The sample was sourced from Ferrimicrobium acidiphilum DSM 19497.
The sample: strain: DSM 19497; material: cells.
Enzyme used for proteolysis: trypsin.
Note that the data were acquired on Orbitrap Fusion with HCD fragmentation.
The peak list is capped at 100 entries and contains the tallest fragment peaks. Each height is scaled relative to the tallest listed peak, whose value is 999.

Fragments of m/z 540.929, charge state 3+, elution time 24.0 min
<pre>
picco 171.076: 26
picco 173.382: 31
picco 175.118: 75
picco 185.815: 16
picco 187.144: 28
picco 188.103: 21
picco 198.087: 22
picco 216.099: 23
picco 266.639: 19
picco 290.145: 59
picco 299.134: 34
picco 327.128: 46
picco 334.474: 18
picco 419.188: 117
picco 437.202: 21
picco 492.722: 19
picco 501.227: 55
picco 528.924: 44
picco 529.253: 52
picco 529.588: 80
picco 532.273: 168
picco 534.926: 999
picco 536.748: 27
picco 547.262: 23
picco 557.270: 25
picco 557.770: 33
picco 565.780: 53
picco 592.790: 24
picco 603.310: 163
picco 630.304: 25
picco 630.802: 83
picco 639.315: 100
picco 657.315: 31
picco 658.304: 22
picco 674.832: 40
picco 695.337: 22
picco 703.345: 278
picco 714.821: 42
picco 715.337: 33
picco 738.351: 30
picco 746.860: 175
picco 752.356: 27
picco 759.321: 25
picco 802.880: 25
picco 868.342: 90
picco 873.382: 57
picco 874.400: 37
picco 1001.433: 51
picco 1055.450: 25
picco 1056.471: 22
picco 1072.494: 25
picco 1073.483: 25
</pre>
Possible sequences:
#1 QSGAFRENQAIEDR, 0.99
Modifications: none; Share of listed intensity explained: 79%; Bonds covered: 10 of 13; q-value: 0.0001; Measured neutral mass: 1619.765 Da; Residues whose order the peaks leave open: R6-Q9
Assignments: 175.12 (y1), 188.10 (a2), 198.09 (b2-H2O), 216.10 (b2), 266.64 (y4++), 290.15 (y2), 327.13 (b4-NH3), 419.19 (y3), 501.23 (b9-NH3++), 532.27 (y4), 534.93 (p-H2O+++), 536.75 (b10-NH3++), 547.26 (internal FREN), 557.27 (y9-NH3++), 557.77 (y9-NH3++ isotope), 565.78 (y9++), 592.79 (b11-H2O++), 603.31 (y5), 630.30 (b6-NH3), 630.80 (y10-NH3++), 639.32 (y10++), 657.32 (b12-H2O++), 674.83 (y11++), 703.35 (y12++), 714.82 (b13-H2O++), 738.35 (y13-NH3++), 746.86 (y13++), 873.38 (b8-NH3), 1001.43 (b9-NH3)